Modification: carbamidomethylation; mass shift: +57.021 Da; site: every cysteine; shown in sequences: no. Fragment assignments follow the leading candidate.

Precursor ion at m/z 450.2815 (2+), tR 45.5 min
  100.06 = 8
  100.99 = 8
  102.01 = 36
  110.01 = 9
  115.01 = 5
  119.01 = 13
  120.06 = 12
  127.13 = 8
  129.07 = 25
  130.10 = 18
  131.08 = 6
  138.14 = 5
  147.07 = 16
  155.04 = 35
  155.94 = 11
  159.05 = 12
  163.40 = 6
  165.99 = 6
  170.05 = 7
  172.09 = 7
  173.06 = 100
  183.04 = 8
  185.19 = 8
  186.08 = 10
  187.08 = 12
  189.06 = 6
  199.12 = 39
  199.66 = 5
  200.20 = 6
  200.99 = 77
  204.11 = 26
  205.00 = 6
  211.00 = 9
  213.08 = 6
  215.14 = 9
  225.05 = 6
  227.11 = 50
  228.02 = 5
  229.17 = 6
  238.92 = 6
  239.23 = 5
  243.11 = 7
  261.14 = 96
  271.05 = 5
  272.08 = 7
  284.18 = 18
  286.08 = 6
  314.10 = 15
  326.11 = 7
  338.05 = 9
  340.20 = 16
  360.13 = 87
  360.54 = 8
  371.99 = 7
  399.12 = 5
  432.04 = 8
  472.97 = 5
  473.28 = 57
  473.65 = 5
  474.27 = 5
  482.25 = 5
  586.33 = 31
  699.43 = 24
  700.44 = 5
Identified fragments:
y1	147.07
y2	204.11
y3	261.14
y4	360.13
y5	473.28
y6	586.33
y7	699.43
b2	200.99
b3	314.10
y1-18	129.07
y2-18	186.08
y2-17	187.08
y3-18	243.11
b2-18	183.04
a2	173.06
a3	286.08
y7 M+1	700.44
Top candidate: AELIIVGGK
Match confidence: 99%
Other contenders: nothing close
Modified residues: none
Theoretical neutral mass: 898.5488 Da
Precursor error: -0.4 ppm
Bond coverage: 7 of 8
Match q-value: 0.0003
Measured neutral mass: 898.548 Da

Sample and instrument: Enzymatic digestion was performed using trypsin. Fragmented by HCD. Fragments were measured at unit resolution, so match them within 0.5 m/z.